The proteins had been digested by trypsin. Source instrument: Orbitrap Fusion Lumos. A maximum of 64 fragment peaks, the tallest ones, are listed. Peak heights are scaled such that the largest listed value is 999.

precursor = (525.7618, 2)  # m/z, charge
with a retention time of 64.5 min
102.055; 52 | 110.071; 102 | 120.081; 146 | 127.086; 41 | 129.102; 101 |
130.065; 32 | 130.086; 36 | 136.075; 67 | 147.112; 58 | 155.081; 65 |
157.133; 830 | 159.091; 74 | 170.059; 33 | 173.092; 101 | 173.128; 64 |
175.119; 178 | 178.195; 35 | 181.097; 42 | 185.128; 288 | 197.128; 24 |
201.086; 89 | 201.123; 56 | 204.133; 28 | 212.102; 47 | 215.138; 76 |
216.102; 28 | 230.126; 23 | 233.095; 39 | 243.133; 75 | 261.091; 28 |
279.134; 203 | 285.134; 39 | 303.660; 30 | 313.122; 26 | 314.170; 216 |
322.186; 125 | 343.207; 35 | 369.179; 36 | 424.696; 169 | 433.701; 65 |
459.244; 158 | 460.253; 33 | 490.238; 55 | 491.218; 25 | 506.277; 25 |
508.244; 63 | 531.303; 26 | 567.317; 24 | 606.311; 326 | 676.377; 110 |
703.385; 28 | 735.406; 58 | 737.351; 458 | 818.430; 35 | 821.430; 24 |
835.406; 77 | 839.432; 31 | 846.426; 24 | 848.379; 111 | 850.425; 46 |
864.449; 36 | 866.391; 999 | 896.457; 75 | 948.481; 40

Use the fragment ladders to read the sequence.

Precursor (2+) at m/z 525.7618: neutral mass 1049.509 Da.

y series from the C-terminal end, starting value H2O + H+ (19.018):
y1 175.119: +156.101 = R
y2 322.186: +147.067 = F
y3 459.244: +137.058 = H
y4 606.311: +147.067 = F
y5 737.351: +131.040 = M
y6 866.391: +129.040 = E
From the last y ion to the intact peptide (MH+): 184.13 = tentatively A + L/I, order unknown

b fragments, read from the N-terminus, starting with one proton (1.007):
b2 185.128: +184.121 = tentatively A + L/I, order unknown
b3 314.170: +129.042 = E

Putting the steps together: [184.121]EMFHFR. This is not a full sequence.

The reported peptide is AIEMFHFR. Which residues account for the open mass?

The gap of 184.121 is AI, calculated 184.121.
Whole peptide: calculated 1049.512 Da, measured 1049.509.

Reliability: 99%
Fragment ions:
imm E 102.055
imm H 110.071
imm F 120.081
a2 157.133
y1 175.119
b2 185.128
int IE-CO 215.138
int EM-CO 233.095
int IE 243.133
int EM 261.091
int FH 285.134
y4 2+ 303.660
b3 314.170
y2 322.186
y5 2+ 369.179
y6-H2O 2+ 424.696
y6 2+ 433.701
y3 459.244
y7 2+ 490.238
y4 606.311
y5 737.351
y6-H2O 848.379
y6 866.391